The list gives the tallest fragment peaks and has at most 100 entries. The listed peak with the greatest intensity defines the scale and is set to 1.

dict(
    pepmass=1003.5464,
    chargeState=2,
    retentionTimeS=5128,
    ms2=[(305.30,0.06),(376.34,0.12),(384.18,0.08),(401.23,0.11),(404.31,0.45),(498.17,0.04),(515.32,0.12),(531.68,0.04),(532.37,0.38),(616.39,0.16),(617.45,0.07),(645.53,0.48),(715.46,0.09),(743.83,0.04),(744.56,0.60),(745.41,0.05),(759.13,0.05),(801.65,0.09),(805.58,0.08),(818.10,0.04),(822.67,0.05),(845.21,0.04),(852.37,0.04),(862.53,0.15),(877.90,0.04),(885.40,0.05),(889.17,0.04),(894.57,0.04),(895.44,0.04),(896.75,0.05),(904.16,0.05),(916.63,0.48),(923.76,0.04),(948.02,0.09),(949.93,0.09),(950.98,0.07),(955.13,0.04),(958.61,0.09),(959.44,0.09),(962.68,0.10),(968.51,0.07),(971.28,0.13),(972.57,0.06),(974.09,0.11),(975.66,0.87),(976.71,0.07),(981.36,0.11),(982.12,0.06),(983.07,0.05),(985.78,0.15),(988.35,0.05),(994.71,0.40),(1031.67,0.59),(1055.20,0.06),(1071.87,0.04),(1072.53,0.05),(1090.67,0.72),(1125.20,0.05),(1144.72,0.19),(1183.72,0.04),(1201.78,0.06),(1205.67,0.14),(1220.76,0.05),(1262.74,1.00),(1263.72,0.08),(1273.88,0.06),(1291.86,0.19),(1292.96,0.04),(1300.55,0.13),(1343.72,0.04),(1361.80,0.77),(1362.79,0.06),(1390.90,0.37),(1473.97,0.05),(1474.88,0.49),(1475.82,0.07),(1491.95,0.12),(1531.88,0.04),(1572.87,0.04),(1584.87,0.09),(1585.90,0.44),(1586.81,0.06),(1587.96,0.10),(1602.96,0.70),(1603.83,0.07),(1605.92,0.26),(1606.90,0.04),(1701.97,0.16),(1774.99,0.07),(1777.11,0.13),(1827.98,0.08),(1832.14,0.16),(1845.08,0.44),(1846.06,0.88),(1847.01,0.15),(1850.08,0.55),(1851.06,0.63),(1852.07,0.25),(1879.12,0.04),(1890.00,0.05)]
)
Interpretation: [TMTpro]-VQIVGDDLFVTNPER
Match probability: 0.65
Lower-ranked matches: [TMTpro]-VQLVGDDLFVTNPER (confidence 0.30)
Precursor neutral mass: 2005.078 Da
Peak assignments (best match): a1 at 376.34, y3 at 401.23, b1 at 404.31, y4 at 515.32, b2 at 532.37, y5 at 616.39, b3 at 645.53, y6 at 715.46, b4 at 744.56, b4 M+1 at 745.41, b5 at 801.65, y7 at 862.53, b6 at 916.63, y8-17 at 958.61, y8 at 975.66, y8 M+1 at 976.71, p-18(2+) at 994.71, b7 at 1031.67, y9 at 1090.67, b8 at 1144.72, y10 at 1205.67, y11 at 1262.74, y11 M+1 at 1263.72, b9-18 at 1273.88, b9 at 1291.86, b9 M+1 at 1292.96, y12-18 at 1343.72, y12 at 1361.80, y12 M+1 at 1362.79, b10 at 1390.90, b11-18 at 1473.97, y13 at 1474.88, y13 M+1 at 1475.82, b11 at 1491.95, y14-18 at 1584.87, y14-17 at 1585.90, y14-17 M+1 at 1586.81, b12-18 at 1587.96, y14 at 1602.96, y14 M+1 at 1603.83, b12 at 1605.92, b12 M+1 at 1606.90, b14 at 1832.14

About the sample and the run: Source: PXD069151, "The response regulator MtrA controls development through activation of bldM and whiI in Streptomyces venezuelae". Species of origin: Streptomyces venezuelae. Sample conditions: strain: NRRL B-65442; material: mycelium from agar colonies; time: 5 days; mixed channels: wild type and mtrA deletion, each on MYM agar and R2YE agar; genome: NZ_CP018074.1. The enzyme used for digestion was trypsin. Data were collected with CID fragmentation on Orbitrap Eclipse. Expect fragment mass errors of up to 0.5 m/z.